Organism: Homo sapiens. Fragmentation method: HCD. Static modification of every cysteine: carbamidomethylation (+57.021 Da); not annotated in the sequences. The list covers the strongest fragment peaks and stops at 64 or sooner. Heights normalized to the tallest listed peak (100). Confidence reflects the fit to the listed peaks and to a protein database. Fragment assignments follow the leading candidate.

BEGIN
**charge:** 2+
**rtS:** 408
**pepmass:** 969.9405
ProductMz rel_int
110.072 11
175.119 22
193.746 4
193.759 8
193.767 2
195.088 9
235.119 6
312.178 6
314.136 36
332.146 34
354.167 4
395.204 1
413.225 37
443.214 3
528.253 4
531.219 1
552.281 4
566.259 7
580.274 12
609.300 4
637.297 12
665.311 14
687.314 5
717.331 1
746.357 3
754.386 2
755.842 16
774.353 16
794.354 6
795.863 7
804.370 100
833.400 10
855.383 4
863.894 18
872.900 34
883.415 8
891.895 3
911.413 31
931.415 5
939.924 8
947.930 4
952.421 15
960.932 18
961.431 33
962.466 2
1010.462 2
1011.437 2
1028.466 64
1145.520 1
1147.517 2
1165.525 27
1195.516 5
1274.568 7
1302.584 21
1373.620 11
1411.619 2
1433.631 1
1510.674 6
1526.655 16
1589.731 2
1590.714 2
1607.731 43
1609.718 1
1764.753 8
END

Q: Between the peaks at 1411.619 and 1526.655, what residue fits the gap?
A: Taking the difference yields 115.036, in agreement with aspartate (D), residue mass 115.027.

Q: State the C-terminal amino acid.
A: It is arginine (R).

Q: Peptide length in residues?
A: A total of 16 residues.

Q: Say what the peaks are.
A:
110.072	imm H
175.119	y_1
195.088	b_2
235.119	int. HP
312.178	y_2
314.136	b_3-H2O
332.146	b_3
413.225	y_3
443.214	int. HPHA
528.253	y_4
566.259	b_5
580.274	int. PHAHH
609.300	a_6
637.297	b_6
665.311	y_5
687.314	y_11++
746.357	a_7
755.842	y_12++
774.353	b_7
794.354	y_6
795.863	y_13-NH3++
804.370	y_13++
863.894	y_14-H2O++
872.900	y_14++
883.415	a_8
911.413	b_8
931.415	y_7
960.932	p-H2O++
961.431	p-NH3++
1010.462	y_8-H2O
1011.437	y_8-NH3
1028.466	y_8
1145.520	b_10
1147.517	y_9-H2O
1165.525	y_9
1274.568	b_11
1302.584	y_10
1373.620	y_11
1411.619	b_12
1510.674	y_12
1526.655	b_13
1589.731	y_13-H2O
1590.714	y_13-NH3
1607.731	y_13
1764.753	b_15

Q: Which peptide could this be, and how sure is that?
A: {"GHHPHAHHPHEHDTHR": 0.99}

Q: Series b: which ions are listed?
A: b2, b3, b5, b6, b7, b8, b10, b11, b12, b13 and b15.

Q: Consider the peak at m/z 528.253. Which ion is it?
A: You are looking at y_4 at m/z 528.253, which corresponds to the last 4 residues (DTHR), charge 1+.